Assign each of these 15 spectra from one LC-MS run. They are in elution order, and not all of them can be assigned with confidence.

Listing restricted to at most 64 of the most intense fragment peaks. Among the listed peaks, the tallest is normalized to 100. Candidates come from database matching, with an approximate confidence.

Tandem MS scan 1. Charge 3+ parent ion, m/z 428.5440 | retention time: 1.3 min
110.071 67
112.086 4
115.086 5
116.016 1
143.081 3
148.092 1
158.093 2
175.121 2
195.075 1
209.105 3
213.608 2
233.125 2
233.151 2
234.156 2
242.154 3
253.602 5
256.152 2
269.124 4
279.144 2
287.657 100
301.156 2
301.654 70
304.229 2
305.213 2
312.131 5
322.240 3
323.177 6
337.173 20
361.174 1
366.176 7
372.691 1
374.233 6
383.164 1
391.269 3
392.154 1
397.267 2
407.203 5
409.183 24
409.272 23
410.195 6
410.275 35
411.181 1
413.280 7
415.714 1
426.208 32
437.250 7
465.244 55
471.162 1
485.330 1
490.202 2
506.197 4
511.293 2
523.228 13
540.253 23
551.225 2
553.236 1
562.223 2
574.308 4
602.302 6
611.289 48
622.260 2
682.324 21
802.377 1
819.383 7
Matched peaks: 110.07 -> Imm-H, 112.09 -> Imm-R-17, 115.09 -> int AA-28, 143.08 -> int AA, 158.09 -> y1-17, 175.12 -> y1, 195.08 -> int PN[Ammonia-loss], 209.11 -> int HA, 213.61 -> y4(2+), 301.65 -> b2(2+), 305.21 -> whole tag, 312.13 -> y3-17, 337.17 -> b3(2+), 372.69 -> b4(2+), 409.18 -> y4-17, 410.20 -> y8(2+), 426.21 -> y4, 437.25 -> a1, 465.24 -> b1, 523.23 -> y5-17, 540.25 -> y5, 574.31 -> a2, 602.30 -> b2, 611.29 -> y6, 682.32 -> y7, 819.38 -> y8
Likeliest peptide: [TMTpro]-C[Carbamidomethyl]HAANPN[Ammonia-loss]GR
Chance of being right: 75%
Could also be: none of these, 25%

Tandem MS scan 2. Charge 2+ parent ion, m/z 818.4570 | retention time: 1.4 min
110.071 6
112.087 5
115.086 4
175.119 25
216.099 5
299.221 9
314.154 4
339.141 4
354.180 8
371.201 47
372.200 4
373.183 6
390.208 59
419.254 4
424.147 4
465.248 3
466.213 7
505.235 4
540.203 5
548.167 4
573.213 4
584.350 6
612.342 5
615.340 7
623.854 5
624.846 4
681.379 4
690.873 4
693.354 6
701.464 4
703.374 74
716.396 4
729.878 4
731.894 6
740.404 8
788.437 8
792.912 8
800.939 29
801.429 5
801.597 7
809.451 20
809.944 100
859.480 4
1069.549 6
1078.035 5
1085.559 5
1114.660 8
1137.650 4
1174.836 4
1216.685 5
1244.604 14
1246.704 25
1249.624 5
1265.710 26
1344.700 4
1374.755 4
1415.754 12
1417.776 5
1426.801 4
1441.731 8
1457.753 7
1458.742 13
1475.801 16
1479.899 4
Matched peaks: 112.09 -> Imm-R-17, 175.12 -> y1, 216.10 -> int QS, 354.18 -> b3-17, 371.20 -> b3, 372.20 -> y3-18, 373.18 -> y3-17, 390.21 -> y3, 505.24 -> y4, 584.35 -> a5, 612.34 -> b5, 615.34 -> b8-17(2+), 623.85 -> b8(2+), 624.85 -> y8-17(2+), 690.87 -> y9(2+), 731.89 -> y10-17(2+), 740.40 -> y10(2+), 809.45 -> prec-18(2+), 809.94 -> prec-17(2+), 1114.66 -> b7-17, 1137.65 -> y7, 1246.70 -> b8, 1265.71 -> y8, 1374.76 -> b9
Likeliest peptide: RVDQLK[TMTpro]SDQSR
Chance of being right: 99%
Could also be: none found
PTMs: a TMTpro tag on K6; Monoisotopic mass: 1634.9025 Da; Precursor mass error: -1.8 ppm

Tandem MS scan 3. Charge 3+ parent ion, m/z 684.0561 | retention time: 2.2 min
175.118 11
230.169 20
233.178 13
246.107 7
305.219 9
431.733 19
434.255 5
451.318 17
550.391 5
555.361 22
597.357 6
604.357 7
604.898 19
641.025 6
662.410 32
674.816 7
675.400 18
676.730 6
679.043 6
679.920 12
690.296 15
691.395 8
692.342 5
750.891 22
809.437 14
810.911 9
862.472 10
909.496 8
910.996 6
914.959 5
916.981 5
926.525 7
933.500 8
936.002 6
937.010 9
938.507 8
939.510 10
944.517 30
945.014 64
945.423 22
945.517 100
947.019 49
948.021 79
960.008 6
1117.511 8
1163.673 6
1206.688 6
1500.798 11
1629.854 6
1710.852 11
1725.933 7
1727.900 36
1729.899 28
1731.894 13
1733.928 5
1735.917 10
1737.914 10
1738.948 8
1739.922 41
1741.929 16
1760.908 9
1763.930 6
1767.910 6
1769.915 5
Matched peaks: 434.26 -> b1, 451.32 -> y1, 550.39 -> y2, 679.92 -> y6(2+), 692.34 -> b3, 750.89 -> b7(2+), 909.50 -> y5-17, 926.53 -> y5, 1500.80 -> b7
Likeliest peptide: [TMTpro]-EEEK[TMTpro]PQEVK[TMTpro] plus a sodium ion in place of a proton (+21.982 Da), site not determined
Chance of being right: 40%
Could also be: none of these, 60%

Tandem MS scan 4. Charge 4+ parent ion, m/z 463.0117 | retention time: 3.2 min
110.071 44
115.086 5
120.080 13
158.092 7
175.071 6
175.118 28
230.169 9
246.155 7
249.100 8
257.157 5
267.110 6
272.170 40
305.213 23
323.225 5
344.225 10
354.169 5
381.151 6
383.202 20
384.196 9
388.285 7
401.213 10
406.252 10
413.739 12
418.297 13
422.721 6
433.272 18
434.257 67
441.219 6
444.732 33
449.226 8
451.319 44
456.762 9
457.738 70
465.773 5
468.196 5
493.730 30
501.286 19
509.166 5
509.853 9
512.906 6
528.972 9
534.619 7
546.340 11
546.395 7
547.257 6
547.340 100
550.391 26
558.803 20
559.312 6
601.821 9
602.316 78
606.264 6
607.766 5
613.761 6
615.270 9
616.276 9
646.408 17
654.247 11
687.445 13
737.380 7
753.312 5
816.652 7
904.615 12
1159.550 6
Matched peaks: 110.07 -> Imm-H, 305.21 -> whole tag, 344.23 -> y3(2+), 381.15 -> int N[Deamidated]QH, 434.26 -> b1, 451.32 -> y1, 465.77 -> y5(2+), 501.29 -> y6(2+), 547.34 -> b2, 550.39 -> y2, 558.80 -> y7(2+), 602.32 -> y8(2+), 646.41 -> b3, 687.45 -> y3
Likeliest peptide: [TMTpro]-ELVSDAN[Deamidated]QHVK[TMTpro]
Chance of being right: 85%
Could also be: [TMTpro]-ELVSDANQ[Deamidated]HVK[TMTpro], 15%
Same sequence; the site is what is uncertain.
PTMs: a TMTpro tag on the N-terminus, deamidation on N7 and a TMTpro tag on K11; Monoisotopic mass: 1848.0238 Da; Precursor mass error: -3.3 ppm

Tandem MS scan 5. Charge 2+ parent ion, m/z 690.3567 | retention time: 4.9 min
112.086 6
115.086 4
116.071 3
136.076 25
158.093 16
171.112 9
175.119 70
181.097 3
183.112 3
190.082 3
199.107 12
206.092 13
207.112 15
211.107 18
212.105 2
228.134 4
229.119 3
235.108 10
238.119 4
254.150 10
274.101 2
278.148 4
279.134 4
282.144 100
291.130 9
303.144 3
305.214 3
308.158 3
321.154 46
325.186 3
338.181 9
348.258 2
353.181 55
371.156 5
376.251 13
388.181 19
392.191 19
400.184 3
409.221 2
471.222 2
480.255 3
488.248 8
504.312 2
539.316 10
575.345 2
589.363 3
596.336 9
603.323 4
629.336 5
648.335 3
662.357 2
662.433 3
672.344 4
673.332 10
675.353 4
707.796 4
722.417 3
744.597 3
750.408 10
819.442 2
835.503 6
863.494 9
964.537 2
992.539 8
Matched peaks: 136.08 -> Imm-Y, 190.08 -> y2, 274.10 -> y3-17, 291.13 -> y3, 305.21 -> whole tag, 348.26 -> a1, 371.16 -> y4-17, 376.25 -> b1, 388.18 -> y4, 539.32 -> b2, 596.34 -> b3, 722.42 -> a5, 750.41 -> b5, 835.50 -> a6, 863.49 -> b6, 964.54 -> a7, 992.54 -> b7
Likeliest peptide: [TMTpro]-AYGPGIEPTGN
Chance of being right: 99%
Could also be: none found
PTMs: a TMTpro tag on the N-terminus; Monoisotopic mass: 1378.7053 Da; Precursor mass error: -4.7 ppm

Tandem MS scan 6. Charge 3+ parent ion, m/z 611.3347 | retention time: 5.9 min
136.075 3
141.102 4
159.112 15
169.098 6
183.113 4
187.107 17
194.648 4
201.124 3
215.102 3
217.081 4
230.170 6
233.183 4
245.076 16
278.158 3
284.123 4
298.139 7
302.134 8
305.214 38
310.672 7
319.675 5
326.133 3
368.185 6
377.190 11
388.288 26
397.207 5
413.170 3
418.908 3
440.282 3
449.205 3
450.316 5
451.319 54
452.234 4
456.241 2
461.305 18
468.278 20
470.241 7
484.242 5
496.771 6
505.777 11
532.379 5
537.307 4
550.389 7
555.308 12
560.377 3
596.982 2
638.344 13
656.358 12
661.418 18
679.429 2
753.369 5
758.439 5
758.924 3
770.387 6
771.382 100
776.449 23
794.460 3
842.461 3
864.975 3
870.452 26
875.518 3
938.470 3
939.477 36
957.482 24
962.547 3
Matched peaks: 136.08 -> Imm-Y, 159.11 -> int VS-28, 169.10 -> int VS-18, 187.11 -> int VS, 215.10 -> int DV, 217.08 -> int TD, 284.12 -> int SVD[Dehydrated], 302.13 -> int DVS, 305.21 -> whole tag, 326.13 -> int VD[Dehydrated]E, 440.28 -> a1, 451.32 -> y1, 468.28 -> b1, 532.38 -> y2-18, 550.39 -> y2, 555.31 -> b2, 638.34 -> b3-18, 656.36 -> b3, 661.42 -> y3-18, 679.43 -> y3, 753.37 -> b4-18, 758.44 -> y4-18, 771.38 -> b4, 776.45 -> y4, 842.46 -> a5, 870.45 -> b5, 875.52 -> y5, 939.48 -> b6-18, 957.48 -> b6, 962.55 -> y6
Likeliest peptide: [TMTpro]-YSTDVSVD[Dehydrated]EVK[TMTpro]
Chance of being right: 65%
Could also be: [TMTpro]-YSTDVSVDE[Dehydrated]VK[TMTpro], 25%
Same sequence; the site is what is uncertain.

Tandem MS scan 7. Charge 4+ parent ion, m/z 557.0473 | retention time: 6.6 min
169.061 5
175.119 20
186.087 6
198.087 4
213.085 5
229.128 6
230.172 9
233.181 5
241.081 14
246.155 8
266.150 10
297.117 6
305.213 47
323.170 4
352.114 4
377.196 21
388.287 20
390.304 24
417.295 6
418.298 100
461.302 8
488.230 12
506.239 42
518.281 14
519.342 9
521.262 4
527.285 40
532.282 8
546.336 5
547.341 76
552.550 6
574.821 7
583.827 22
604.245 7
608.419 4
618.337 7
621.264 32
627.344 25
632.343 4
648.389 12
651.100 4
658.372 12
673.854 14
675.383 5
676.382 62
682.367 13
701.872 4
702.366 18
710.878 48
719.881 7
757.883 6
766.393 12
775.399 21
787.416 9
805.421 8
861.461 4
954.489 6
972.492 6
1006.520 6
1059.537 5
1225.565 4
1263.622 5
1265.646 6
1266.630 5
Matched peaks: 175.12 -> y1, 186.09 -> int GQ, 198.09 -> int QS[Dehydrated], 229.13 -> y2-17, 246.16 -> y2, 305.21 -> whole tag, 377.20 -> y3, 390.30 -> a1, 418.30 -> b1, 488.23 -> y4-18, 506.24 -> y4, 518.28 -> y6-18(2+), 519.34 -> a2, 527.29 -> y6(2+), 547.34 -> b2, 552.55 -> prec-18(4+), 574.82 -> y7-18(2+), 583.83 -> y7(2+), 604.25 -> y5-17, 618.34 -> y8(2+), 621.26 -> y5, 648.39 -> a3, 658.37 -> b3-18, 673.85 -> y9-17(2+), 676.38 -> b3, 682.37 -> y9(2+), 701.87 -> y10-18(2+), 702.37 -> y10-17(2+), 710.88 -> y10(2+), 766.39 -> y11-18(2+), 775.40 -> y11(2+), 787.42 -> b4-18, 805.42 -> b4, 972.49 -> b6-18, 1059.54 -> b7
Likeliest peptide: [TMTpro]-LEEEGQS[Dehydrated]LK[TMTpro]DEMAR
Chance of being right: 45%
Could also be: [TMTpro]-LEEE[Dehydrated]GQSLK[TMTpro]DEMAR, 30%; none of these, 25%
Same sequence; the site is what is uncertain.

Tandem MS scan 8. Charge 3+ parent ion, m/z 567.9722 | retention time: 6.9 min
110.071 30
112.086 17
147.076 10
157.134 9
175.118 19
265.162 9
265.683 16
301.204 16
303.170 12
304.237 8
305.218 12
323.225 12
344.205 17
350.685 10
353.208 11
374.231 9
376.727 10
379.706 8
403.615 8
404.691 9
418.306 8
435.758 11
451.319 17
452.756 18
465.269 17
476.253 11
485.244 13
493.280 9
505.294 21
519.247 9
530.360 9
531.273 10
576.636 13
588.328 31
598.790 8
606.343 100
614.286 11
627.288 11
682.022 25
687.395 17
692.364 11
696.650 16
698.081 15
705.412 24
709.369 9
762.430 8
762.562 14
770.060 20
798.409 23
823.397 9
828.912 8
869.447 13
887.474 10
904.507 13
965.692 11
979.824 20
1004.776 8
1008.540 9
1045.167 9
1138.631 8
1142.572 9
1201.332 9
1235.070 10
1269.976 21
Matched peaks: 112.09 -> Imm-R-17, 175.12 -> y1, 485.24 -> y4, 505.29 -> b2, 588.33 -> b3-18, 606.34 -> b3, 614.29 -> y5, 687.40 -> b4-18, 705.41 -> b4, 709.37 -> y6-18, 798.41 -> y7, 869.45 -> y8, 887.47 -> b6-17, 904.51 -> b6
Likeliest peptide: [TMTpro]-AETVQAALEE[Dehydrated]AQR
Chance of being right: 80%
Could also be: [TMTpro]-AETVQAALE[Dehydrated]EAQR, 5%; none of these, 15%
Same sequence; the site is what is uncertain.

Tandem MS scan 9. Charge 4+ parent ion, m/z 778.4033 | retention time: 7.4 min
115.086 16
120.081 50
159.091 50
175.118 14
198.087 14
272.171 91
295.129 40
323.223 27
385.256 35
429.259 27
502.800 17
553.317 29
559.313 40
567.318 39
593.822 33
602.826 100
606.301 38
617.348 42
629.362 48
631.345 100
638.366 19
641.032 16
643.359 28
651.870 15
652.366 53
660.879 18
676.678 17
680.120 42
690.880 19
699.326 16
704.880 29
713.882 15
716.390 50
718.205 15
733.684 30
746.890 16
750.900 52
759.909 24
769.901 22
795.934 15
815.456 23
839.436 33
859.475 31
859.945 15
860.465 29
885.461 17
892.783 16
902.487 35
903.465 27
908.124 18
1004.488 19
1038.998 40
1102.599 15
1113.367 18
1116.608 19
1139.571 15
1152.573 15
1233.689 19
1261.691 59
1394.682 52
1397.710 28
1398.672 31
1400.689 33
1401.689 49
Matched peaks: 159.09 -> Imm-W, 175.12 -> y1, 272.17 -> y2, 385.26 -> y3, 559.31 -> b7(2+), 593.82 -> b8-18(2+), 602.83 -> b8(2+), 606.30 -> y22(4+), 643.36 -> b9-18(2+), 652.37 -> b9(2+), 716.39 -> b10(2+), 750.90 -> b11-18(2+), 759.91 -> b11(2+), 859.95 -> b13(2+), 903.47 -> b14(2+), 1004.49 -> b16(2+), 1039.00 -> b17-18(2+), 1139.57 -> b19-17(2+)
Likeliest peptide: [TMTpro]-RPEETTVSVQSAESSDSLSWSRLPR with an M+2 precursor
Chance of being right: 90%
Could also be: none found
PTMs: a TMTpro tag on the N-terminus; Monoisotopic mass: 3107.5808 Da

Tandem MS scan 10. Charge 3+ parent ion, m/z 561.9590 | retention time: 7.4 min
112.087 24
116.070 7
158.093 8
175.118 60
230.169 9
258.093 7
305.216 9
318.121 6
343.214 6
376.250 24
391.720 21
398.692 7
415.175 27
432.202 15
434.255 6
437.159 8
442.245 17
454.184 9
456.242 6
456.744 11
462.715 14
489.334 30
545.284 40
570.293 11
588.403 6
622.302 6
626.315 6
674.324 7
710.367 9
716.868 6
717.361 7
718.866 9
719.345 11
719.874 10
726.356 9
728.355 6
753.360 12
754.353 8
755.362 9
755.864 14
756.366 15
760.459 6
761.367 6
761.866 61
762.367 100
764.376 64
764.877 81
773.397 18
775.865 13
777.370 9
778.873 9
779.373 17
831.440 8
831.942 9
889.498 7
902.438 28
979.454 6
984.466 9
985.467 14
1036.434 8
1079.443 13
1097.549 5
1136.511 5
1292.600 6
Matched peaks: 112.09 -> Imm-R-17, 158.09 -> y1-17, 175.12 -> y1, 305.22 -> whole tag, 318.12 -> y2-17, 376.25 -> b1, 415.18 -> y3-17, 432.20 -> y3, 489.33 -> b2, 545.28 -> y4, 588.40 -> b3, 674.32 -> y5, 756.37 -> y6-17, 773.40 -> y6, 902.44 -> y7, 1079.44 -> y9-17
Likeliest peptide: [TMTpro]-ALVGDEVELPC[Carbamidomethyl]R, carrying a sodium ion in place of a proton (+21.982 Da) at an undetermined site
Chance of being right: 90%
Could also be: none found

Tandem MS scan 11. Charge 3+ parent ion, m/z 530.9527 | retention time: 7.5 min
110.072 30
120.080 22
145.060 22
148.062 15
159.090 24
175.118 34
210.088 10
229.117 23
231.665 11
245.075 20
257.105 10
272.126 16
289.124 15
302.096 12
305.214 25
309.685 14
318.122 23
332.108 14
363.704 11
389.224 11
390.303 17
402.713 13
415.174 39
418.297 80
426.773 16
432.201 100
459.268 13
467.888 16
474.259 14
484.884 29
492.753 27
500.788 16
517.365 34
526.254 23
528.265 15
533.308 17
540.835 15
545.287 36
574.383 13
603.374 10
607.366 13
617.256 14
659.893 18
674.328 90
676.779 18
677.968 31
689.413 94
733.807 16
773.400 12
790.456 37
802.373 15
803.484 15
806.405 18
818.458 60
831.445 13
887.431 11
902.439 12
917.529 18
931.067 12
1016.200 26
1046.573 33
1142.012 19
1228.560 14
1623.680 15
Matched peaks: 175.12 -> y1, 229.12 -> int EV, 245.08 -> int DE, 272.13 -> int VGD, 302.10 -> int GDE, 305.21 -> whole tag, 318.12 -> y2-17, 390.30 -> a1, 415.17 -> y3-17, 418.30 -> b1, 432.20 -> y3, 517.37 -> b2, 528.27 -> y4-17, 545.29 -> y4, 574.38 -> b3, 674.33 -> y5, 689.41 -> b4, 773.40 -> y6, 790.46 -> a5, 818.46 -> b5, 902.44 -> y7, 917.53 -> b6, 1046.57 -> b7
Likeliest peptide: [TMTpro]-LVGDEVELPC[Carbamidomethyl]R
Chance of being right: 99%
Could also be: none found
PTMs: a TMTpro tag on the N-terminus and carbamidomethylation on C10; Monoisotopic mass: 1589.8408 Da; Precursor mass error: -2.8 ppm

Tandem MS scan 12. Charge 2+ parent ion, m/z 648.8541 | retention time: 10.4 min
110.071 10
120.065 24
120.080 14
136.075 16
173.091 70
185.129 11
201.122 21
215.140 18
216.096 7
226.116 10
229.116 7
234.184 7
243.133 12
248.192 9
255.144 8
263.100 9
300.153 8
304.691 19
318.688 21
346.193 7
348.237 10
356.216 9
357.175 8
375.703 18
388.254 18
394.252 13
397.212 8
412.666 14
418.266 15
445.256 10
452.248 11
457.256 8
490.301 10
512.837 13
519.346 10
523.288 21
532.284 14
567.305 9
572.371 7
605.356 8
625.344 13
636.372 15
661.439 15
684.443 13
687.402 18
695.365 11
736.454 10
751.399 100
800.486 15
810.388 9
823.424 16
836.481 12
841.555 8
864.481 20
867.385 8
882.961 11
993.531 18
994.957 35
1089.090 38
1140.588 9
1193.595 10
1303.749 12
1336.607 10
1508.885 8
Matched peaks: 120.07 -> y1, 173.09 -> y2-18, 300.15 -> int ALD, 356.22 -> int IEI, 452.25 -> b1, 523.29 -> b2, 572.37 -> b3-64, 636.37 -> b3, 687.40 -> b4-64, 751.40 -> b4, 800.49 -> b5-64, 864.48 -> b5, 993.53 -> b6
Likeliest peptide: [TMTpro]-M[Oxidation]ALDIEIAT
Chance of being right: 99%
Could also be: none found
PTMs: a TMTpro tag on the N-terminus and oxidation on M1; Monoisotopic mass: 1295.6967 Da; Precursor mass error: -2.4 ppm

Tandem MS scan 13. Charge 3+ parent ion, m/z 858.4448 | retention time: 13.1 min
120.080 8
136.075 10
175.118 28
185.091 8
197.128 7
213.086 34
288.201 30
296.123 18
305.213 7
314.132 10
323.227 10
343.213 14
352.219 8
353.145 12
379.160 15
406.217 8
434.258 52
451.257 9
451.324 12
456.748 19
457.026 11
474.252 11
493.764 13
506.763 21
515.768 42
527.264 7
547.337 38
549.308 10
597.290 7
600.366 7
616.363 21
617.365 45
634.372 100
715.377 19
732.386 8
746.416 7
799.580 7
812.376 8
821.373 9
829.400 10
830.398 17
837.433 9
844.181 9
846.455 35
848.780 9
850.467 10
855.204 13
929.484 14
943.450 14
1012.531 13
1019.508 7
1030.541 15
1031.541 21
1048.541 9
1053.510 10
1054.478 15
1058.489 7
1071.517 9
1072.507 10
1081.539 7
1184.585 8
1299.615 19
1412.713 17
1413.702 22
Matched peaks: 175.12 -> y1, 185.09 -> int SP, 213.09 -> int PD, 288.20 -> y2, 296.12 -> int PDT-18, 305.21 -> whole tag, 314.13 -> int PDT, 434.26 -> b1, 547.34 -> b2, 616.36 -> b3-18, 617.37 -> y5, 634.37 -> b3, 732.39 -> y6, 812.38 -> y7-17, 829.40 -> y7, 846.46 -> b5, 929.48 -> b6-18, 943.45 -> y8, 1030.54 -> b7-18, 1048.54 -> b7, 1053.51 -> y9-18, 1054.48 -> y9-17, 1071.52 -> y9, 1184.59 -> y10, 1299.62 -> y11, 1412.71 -> y12
Likeliest peptide: [TMTpro]-EISPDTTLLDLQNN[Ammonia-loss]DISELR
Chance of being right: 70%
Could also be: none of these, 30%

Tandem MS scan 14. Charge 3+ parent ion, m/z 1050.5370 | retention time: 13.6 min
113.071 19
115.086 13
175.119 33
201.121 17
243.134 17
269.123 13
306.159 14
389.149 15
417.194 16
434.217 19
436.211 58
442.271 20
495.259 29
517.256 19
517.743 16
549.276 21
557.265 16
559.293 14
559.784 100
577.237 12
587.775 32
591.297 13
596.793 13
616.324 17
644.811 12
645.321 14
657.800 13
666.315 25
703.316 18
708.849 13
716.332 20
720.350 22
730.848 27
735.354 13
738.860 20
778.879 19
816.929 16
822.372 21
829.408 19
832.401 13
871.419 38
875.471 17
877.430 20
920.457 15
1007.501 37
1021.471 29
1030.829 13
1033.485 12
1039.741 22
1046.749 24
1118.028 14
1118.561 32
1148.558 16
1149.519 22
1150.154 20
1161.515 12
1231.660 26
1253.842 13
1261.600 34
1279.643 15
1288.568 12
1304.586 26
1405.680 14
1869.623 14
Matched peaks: 175.12 -> y1, 549.28 -> y4, 666.32 -> y12-17(2+), 822.37 -> y7, 875.47 -> b5, 1021.47 -> y9, 1118.56 -> b7, 1161.52 -> y10-17, 1231.66 -> b8, 1405.68 -> y13
Likeliest peptide: [TMTpro]-ALEEQNELLSAELGGLR[Deamidated]AQSADTSWR
Chance of being right: 40%
Could also be: none of these, 60%

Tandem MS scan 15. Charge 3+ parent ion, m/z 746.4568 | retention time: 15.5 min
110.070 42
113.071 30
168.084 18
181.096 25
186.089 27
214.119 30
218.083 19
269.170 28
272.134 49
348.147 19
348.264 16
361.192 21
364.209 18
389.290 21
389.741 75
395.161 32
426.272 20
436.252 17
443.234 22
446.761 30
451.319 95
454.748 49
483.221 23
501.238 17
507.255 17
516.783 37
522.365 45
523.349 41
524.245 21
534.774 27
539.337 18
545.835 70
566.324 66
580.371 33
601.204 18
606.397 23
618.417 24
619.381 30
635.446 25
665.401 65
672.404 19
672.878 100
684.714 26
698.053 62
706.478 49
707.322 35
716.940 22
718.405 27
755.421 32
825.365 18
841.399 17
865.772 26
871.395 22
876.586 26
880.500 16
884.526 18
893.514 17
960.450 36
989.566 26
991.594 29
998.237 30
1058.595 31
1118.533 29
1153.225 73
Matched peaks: 426.27 -> int VINV, 451.32 -> y1, 522.37 -> y2, 566.32 -> b2, 618.42 -> y3-17, 635.45 -> y3, 665.40 -> b3, 672.40 -> b9-18(2+), 672.88 -> b9-17(2+), 706.48 -> y4, 876.59 -> y6, 991.59 -> b6
Likeliest peptide: [TMTpro]-NFVINVVN[Deamidated]RLGAIAK[TMTpro]
Chance of being right: 75%
Could also be: [TMTpro]-NFVIN[Deamidated]VVNRLGAIAK[TMTpro], 15%

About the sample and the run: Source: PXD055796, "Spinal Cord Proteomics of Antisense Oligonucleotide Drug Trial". The analysed material came from Homo sapiens. Recorded for this sample: run type: fraction series; material: spinal cord tissue; extract: high-pH reversed-phase peptide fraction; fraction: 56. Digestion enzyme: trypsin. Instrument and fragmentation method: Orbitrap Astral, HCD.